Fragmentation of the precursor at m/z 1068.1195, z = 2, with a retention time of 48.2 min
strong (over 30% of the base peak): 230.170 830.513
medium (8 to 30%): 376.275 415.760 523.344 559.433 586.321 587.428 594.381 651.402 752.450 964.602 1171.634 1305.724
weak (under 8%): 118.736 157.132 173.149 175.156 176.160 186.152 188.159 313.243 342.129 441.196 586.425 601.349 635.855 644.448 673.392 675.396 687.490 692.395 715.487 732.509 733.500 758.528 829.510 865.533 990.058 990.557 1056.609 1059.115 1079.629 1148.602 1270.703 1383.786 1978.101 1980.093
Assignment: (+229.16)-K(+229.16)GADPEDVITGAFK(+229.16)
Probability: 99%
Runners-up: none in contention
Chemical formula: C88[13C]12H162N19[15N]3O28
Matched intensity: 84%
Bond coverage: 12 of 13
Observed mass: 2134.224 Da
Order not shown by the fragments: P5-E6
Fragment matches: 830.513 is b(4), 230.170 is whole tag, 1305.724 is y(10), 376.275 is y(1), 523.344 is y(2), 587.428 is b(1), 651.402 is y(4), 752.450 is y(5), 964.602 is y(7), 586.321 is b(7)^2, 594.381 is y(3), 1171.634 is b(7), 559.433 is a(1), 715.487 is b(3), 865.533 is y(6), 687.490 is a(3), 644.448 is b(2), 342.129 is internal DPE, 635.855 is b(8)^2, 1270.703 is b(8), 441.196 is internal PEDV, 1383.786 is b(9), 1056.609 is b(6), 692.395 is b(9)^2, 1079.629 is y(8), 1059.115 is prec-H2O^2

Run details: Organism: Mus musculus. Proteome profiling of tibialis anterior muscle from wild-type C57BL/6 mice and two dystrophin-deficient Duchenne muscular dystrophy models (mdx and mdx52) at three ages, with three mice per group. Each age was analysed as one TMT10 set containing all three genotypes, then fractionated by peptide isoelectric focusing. Experimental condition: strain: C57BL/6 background; material: tibialis anterior muscle; health: mixed: healthy and Duchenne muscular dystrophy models; multiplexed genotypes: wild type, mdx, mdx52 (3 mice each); fraction: IEF fraction 58. Enzyme: trypsin. The spectra come from Q Exactive, and fragmentation was by HCD.